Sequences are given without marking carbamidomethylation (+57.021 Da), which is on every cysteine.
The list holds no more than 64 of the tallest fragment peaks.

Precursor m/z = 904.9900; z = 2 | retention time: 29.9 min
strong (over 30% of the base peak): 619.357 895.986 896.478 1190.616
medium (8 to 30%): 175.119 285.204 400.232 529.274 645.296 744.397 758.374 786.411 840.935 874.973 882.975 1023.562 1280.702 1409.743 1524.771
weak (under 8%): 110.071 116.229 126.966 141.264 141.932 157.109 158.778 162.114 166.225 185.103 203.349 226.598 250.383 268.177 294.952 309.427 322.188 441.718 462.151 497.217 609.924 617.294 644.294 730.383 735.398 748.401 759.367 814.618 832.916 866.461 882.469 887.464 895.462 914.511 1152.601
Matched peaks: 157.11 is y1-H2O, 175.12 is y1, 268.18 is b2-NH3, 285.20 is b2, 322.19 is y2, 400.23 is b3, 529.27 is b4, 619.36 is y5, 730.38 is y6-H2O, 735.40 is b12-H2O 2+, 744.40 is b12 2+, 748.40 is y6, 786.41 is b6, 840.94 is y13 2+, 895.46 is y7, 895.99 is parent-H2O 2+, 896.48 is parent-NH3 2+, 914.51 is b7, 1023.56 is y8, 1152.60 is y9, 1190.62 is b9, 1280.70 is y10, 1409.74 is y11, 1524.77 is y12
Call: KRDEKEKFEPTVFR - 99%
PTMs: none | Molecular formula: C81H129N23O24 | Monoisotopic mass: 1807.9581 Da | Share of listed intensity explained: 78% | Source protein: eIF5-mimic protein 1 (BZW2, Q9Y6E2) | Species: Homo sapiens | Stretches of unproven order: P10-V12

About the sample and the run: The sample was obtained from Homo sapiens. The proteins had been digested by trypsin. Precursors were fragmented using HCD.